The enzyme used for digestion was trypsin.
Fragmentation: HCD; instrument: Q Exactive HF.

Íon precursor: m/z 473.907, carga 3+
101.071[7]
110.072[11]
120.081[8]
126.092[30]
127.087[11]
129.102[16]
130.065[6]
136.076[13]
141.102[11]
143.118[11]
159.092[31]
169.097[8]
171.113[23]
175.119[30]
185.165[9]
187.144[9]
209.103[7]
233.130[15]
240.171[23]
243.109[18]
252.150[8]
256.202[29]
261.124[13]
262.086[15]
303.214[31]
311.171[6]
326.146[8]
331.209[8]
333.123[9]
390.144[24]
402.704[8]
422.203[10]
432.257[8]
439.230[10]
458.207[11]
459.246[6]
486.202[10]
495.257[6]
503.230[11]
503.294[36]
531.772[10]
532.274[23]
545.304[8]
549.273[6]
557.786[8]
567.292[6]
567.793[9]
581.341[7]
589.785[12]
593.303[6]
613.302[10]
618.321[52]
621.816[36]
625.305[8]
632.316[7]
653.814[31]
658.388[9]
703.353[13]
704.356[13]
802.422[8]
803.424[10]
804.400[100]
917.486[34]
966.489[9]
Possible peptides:
1. IGANM[Oxidation]IWDAEKR | 0.99
Modifications: oxidation on M5
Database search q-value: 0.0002
Precursor neutral mass: 1418.699 Da
Order not shown by the fragments: N4-M5
Fragment assignments: y1 175.119, y2 303.214, y3 432.257, y4 503.294, y4++ 252.150, y5 618.321, y6 804.400, y6++ 402.704, y7 917.486, y7++ 459.246, y9++ 589.785, y10++ 625.305, y11++ 653.814, b2 171.113, b5 503.230, y9-CH4SO++ 557.786, y10-CH4SO++ 593.303, y11-CH4SO++ 621.816, b5-CH4SO 439.230, b5-NH3 486.202, a2 143.118, internal GAN 243.109, internal NM[Oxidation] 262.086, internal ANM[Oxidation] 333.123, internal GANM[Oxidation] 390.144, immonium W 159.092